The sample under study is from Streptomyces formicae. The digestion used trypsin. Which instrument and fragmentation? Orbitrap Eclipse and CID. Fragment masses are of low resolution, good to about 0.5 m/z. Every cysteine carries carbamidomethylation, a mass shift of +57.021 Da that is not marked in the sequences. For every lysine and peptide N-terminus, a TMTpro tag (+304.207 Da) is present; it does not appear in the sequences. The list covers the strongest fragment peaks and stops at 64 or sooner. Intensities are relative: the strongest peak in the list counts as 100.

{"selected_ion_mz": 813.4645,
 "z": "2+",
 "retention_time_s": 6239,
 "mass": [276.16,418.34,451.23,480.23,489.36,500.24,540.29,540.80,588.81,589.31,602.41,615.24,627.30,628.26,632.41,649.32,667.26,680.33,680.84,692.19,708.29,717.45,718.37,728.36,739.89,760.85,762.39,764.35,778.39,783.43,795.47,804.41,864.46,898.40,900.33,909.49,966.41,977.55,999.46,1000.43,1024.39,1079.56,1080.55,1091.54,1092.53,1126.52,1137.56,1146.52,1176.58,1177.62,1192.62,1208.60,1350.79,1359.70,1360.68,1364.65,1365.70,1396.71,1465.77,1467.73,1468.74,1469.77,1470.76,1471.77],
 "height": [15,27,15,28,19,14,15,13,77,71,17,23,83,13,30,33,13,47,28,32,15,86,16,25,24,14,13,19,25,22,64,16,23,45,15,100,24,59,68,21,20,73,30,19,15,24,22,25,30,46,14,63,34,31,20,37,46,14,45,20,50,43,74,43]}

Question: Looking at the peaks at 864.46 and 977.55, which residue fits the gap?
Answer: It works out to 113.09, which fits leucine or isoleucine (L/I) (residue mass 113.08).

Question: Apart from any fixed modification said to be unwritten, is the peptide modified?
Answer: No, none to report.

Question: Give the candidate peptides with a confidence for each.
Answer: LALDFLPFETR 99%

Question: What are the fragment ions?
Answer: 909.49 (y_7), 717.45 (b_4), 1208.60 (y_10), 977.55 (b_6), 1350.79 (b_9), 649.32 (y_5), 418.34 (b_1), 864.46 (b_5), 1137.56 (y_9), 1024.39 (y_8), 489.36 (b_2), 602.41 (b_3), 804.41 (p-H2O^2), 718.37 (b_4+i), 276.16 (y_2), 762.39 (y_6)